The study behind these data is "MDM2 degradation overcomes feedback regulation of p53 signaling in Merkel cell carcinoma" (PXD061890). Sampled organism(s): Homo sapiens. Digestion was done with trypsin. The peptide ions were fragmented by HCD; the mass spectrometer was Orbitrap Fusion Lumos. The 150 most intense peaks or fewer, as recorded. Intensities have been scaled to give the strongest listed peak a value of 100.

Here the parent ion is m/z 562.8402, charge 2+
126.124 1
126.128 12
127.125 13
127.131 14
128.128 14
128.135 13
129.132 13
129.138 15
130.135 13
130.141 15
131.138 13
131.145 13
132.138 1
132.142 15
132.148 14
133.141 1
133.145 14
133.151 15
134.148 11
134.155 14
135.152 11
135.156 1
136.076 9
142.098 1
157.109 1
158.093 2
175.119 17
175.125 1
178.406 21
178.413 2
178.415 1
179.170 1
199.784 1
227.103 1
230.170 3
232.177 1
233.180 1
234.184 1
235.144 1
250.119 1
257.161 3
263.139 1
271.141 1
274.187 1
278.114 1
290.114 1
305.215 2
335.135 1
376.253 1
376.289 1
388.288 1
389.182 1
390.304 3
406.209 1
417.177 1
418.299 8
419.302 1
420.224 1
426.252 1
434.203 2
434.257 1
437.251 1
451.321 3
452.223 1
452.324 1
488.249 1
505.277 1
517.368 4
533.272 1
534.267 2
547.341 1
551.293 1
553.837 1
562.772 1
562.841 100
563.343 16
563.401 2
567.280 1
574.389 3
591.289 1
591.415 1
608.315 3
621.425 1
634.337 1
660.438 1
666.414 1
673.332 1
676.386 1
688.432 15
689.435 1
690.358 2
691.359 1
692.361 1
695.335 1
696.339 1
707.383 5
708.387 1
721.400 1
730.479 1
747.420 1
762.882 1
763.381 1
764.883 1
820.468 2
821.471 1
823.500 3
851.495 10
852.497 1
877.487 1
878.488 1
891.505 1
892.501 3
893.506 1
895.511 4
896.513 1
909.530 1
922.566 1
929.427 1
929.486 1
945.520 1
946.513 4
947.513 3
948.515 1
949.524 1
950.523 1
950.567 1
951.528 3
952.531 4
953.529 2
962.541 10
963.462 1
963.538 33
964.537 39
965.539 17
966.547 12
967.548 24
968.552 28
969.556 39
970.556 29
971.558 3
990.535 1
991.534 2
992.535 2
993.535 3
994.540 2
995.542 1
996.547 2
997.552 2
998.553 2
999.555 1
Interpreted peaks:
126.124 reporter
126.128 reporter
127.125 reporter
127.131 reporter
128.128 reporter
128.135 reporter
129.132 reporter
129.138 reporter
130.135 reporter
130.141 reporter
131.138 reporter
131.145 reporter
132.138 reporter
132.142 reporter
132.148 reporter
133.141 reporter
133.145 reporter
133.151 reporter
134.148 reporter
134.155 reporter
135.152 reporter
135.156 reporter
136.076 imm(Y)
157.109 y1-H2O
158.093 y1-NH3
175.119 y1
257.161 y2-NH3
271.141 internal-VGN
274.187 y2
305.215 tag ion
335.135 internal-GNY
390.304 a1
418.299 b1
419.302 b1 13C
420.224 y3-NH3
434.203 internal-VGNY
437.251 y3
517.368 b2
534.267 y4-NH3
551.293 y4
553.837 parent-H2O++
562.841 parent++
563.343 parent++ 13C
574.389 b3
591.289 y5-NH3
608.315 y5
660.438 a4
688.432 b4
689.435 b4 13C
690.358 y6-NH3
691.359 y6-NH3 13C
707.383 y6
708.387 y6 13C
823.500 a5
851.495 b5
852.497 b5 13C
922.566 a6
950.567 b6
Putative peptide: (tmtpro)-LVGNYVR (confidence 99%)
Modified residues: a TMTpro tag on the N-terminus
Elemental formula: C45[13C]7H86N12[15N]2O13
Calculated monoisotopic mass: 1123.6674 Da
Error: -1.4 ppm
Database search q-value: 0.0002
Species: Homo sapiens
Order not fixed by the main ion series: none